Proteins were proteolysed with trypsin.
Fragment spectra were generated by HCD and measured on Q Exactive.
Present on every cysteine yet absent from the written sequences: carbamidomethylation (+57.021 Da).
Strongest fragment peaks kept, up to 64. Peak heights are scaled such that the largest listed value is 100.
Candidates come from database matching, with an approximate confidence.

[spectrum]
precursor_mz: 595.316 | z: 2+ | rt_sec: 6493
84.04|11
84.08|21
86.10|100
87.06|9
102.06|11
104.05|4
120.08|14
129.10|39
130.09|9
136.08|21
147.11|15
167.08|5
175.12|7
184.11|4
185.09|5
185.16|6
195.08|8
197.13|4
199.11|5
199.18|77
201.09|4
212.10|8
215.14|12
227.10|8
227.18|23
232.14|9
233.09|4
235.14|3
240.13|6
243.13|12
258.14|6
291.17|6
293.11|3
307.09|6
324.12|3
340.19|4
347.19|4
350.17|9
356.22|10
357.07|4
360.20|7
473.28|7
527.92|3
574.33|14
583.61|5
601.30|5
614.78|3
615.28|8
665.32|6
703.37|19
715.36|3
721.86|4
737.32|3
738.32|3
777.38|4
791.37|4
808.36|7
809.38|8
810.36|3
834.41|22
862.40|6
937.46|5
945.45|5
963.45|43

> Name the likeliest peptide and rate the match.
LIEMETLQGR
Reliability: 99%

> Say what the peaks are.
ion	m/z
y1 +R	175.12
y2 +G	232.14
y3 +Q	360.20
y4 +L	473.28
y5 +T	574.33
y6 +E	703.37
y7 +M	834.41
y8 +E	963.45
b2 +LI	227.18
b3 +E	356.22
y8-18	945.45
a2	199.18
internal TL-18	197.13
internal TL	215.14
internal IE	243.13
imm(E-18)	84.04
imm(L/I)	86.10
imm(E)	102.06
imm(M)	104.05

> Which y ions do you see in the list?
y1, y2, y3, y4, y5, y6, y7 and y8.

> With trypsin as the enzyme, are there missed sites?
Zero missed sites.

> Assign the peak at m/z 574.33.
m/z 574.33 represents y5, namely the last 5 residues (TLQGR), charge 1+.

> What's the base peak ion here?
At m/z 86.10 the ion is imm(L/I), which denotes the immonium ion of leucine or isoleucine.